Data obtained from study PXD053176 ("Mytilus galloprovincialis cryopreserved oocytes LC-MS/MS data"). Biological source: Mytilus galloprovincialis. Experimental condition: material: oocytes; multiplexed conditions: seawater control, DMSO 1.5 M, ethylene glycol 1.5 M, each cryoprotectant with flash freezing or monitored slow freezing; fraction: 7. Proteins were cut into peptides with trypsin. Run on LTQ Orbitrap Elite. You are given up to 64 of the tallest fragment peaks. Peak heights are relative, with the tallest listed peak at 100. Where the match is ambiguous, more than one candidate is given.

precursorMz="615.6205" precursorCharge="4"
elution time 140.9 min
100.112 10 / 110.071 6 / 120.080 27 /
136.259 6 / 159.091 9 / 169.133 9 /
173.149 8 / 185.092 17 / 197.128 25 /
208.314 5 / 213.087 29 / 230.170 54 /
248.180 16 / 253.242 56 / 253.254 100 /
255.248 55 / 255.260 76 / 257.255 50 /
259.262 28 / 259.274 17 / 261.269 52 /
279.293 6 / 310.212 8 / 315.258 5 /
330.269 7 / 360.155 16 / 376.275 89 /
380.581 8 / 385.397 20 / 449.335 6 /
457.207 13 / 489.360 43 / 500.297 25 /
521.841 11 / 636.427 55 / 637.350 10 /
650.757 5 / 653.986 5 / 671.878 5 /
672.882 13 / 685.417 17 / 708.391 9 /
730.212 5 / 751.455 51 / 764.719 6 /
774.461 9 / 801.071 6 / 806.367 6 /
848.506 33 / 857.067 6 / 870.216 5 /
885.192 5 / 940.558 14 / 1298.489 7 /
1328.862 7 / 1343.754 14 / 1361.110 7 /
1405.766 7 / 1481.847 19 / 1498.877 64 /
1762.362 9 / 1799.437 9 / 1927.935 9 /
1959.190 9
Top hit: [+229.1629]-RGIEK[+229.1629]PPFDLPDFIK[+229.1629]
Est. probability: 0.99
Calculated monoisotopic mass: 2458.4557 Da
Interpreted peaks: 376.275 [y1], 1498.877 [b9], 636.427 [y3], 230.170 [intact tag], 751.455 [y4], 489.360 [y2], 848.506 [y5], 120.080 [immonium F], 500.297 [b9^3+], 1481.847 [b9-NH3], 685.417 [b4], 360.155 [int PFD], 457.207 [int PPFD], 521.841 [b5^2+], 380.581 [b6^3+]